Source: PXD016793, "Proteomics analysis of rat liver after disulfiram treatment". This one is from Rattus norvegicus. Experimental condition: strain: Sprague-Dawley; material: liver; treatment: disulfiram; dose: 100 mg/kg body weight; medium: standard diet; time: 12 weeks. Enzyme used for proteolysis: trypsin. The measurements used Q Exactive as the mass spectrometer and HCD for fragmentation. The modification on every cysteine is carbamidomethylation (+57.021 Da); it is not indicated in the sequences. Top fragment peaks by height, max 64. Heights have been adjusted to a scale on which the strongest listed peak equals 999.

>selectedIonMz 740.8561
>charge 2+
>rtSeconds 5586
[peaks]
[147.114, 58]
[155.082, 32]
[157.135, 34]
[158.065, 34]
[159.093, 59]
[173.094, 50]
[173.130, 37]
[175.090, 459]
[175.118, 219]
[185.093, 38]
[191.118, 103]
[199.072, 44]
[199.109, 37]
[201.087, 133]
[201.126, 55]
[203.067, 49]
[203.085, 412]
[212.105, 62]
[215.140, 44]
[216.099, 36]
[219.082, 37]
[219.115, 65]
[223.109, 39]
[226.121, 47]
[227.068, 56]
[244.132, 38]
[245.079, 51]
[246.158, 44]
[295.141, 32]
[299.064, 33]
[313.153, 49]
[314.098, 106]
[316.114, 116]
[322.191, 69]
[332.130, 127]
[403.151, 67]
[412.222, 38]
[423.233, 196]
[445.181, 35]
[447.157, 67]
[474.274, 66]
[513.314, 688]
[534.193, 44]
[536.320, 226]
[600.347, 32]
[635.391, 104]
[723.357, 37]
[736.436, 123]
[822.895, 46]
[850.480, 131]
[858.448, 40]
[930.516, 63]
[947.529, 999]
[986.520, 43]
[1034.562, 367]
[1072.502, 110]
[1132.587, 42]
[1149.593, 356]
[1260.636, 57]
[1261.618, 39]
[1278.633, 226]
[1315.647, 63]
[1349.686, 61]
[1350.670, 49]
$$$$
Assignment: MAEDSPNTVLTFR [99%]
Elemental formula: C63H101N17O22S
Calculated monoisotopic mass: 1479.7028 Da
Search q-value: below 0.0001
Protein match: Aldehyde oxidase 3 (Aox3, Q5QE80)
Protein positions: 225-237
Observed mass: 1479.698 Da
Order taken from the database: none
Annotated peaks: y8 = 947.529, a2 = 175.090, b2 = 203.085, y9 = 1034.562, y10 = 1149.593, y4 = 536.320, y11 = 1278.633, y1 = 175.118, y3 = 423.233, int(AE) = 201.087, y7 = 850.480, b3 = 332.130, y6 = 736.436, int(AED) = 316.114, y5 = 635.391, y2 = 322.191, b4 = 447.157, y8 2+ = 474.274, y8-NH3 = 930.516, int(PN) = 212.105, y12 = 1349.686, y11-H2O = 1260.636, int(ED-H2O) = 227.068, int(ED) = 245.079, int(AE-CO) = 173.094, int(DS) = 203.067, int(PNT) = 313.153, int(LT) = 215.140, b5 = 534.193, y11-NH3 = 1261.618, int(SP) = 185.093, int(PNTV) = 412.222, int(NT) = 216.099, int(PNT-H2O) = 295.141